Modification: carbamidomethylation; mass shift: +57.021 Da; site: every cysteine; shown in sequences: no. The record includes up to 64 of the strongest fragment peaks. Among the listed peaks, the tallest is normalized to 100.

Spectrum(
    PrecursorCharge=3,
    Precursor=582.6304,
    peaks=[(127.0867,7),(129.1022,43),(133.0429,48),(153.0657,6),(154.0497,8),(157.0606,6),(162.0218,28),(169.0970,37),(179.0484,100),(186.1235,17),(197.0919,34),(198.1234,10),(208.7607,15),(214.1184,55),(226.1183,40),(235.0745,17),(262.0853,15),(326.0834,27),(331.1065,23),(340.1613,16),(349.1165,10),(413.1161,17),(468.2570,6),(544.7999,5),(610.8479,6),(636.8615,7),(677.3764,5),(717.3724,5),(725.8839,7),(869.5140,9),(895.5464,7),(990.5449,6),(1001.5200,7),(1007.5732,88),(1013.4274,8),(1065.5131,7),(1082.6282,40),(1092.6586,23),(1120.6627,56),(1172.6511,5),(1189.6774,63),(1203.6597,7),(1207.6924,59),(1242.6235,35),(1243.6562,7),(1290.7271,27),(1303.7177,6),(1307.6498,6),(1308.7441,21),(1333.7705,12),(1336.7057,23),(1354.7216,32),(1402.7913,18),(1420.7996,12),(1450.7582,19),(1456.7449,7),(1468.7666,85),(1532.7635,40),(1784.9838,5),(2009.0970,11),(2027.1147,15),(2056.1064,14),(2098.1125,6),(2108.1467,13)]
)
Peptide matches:
1) VNPQNKAARLQISM(ox)C (almost certain, 99%)
Monoisotopic mass: 1744.8713 Da; Error: -1.1 ppm; Bonds covered: 7 of 14; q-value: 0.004; Stretches of unproven order: V1-N2, P3-Q4, N5-K6, A7-Q11
Identified fragments:
133.0429,immonium C(cam)
179.0484,y1
186.1235,a2
197.0919,b2-NH3
214.1184,b2
262.0853,y2-CH4SO
326.0834,y2
340.1613,internal NPQ
349.1165,y3-CH4SO
413.1161,y3
468.2570,internal PQNK
610.8479,b11^2+
1001.5200,y9-CH4SO
1065.5131,y9
1203.6597,b11-NH3
1243.6562,y11-CH4SO
1307.6498,y11
1333.7705,b12
1402.7913,b13-H2O
1420.7996,b13
1468.7666,y13-CH4SO
1532.7635,y13

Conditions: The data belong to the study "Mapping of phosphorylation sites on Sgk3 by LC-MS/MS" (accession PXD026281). The sample under study is from Homo sapiens. The study maps phosphorylation sites on recombinant human Sgk3 kinase purified from two expression hosts, insect Sf9 cells and human HEK 293T cells, to check stimulation loop, turn motif and hydrophobic motif phosphorylation. Each purified protein was digested with GluC and analysed by LC-MS/MS. Experimental condition: strain: HEK 293T cells (expression host); material: purified recombinant Sgk3 protein; extract: GluC digest. enzyme=Glu-C. Tandem mass spectra were obtained on Q Exactive. The software merged each recognised isotope cluster into one peak at charge 1.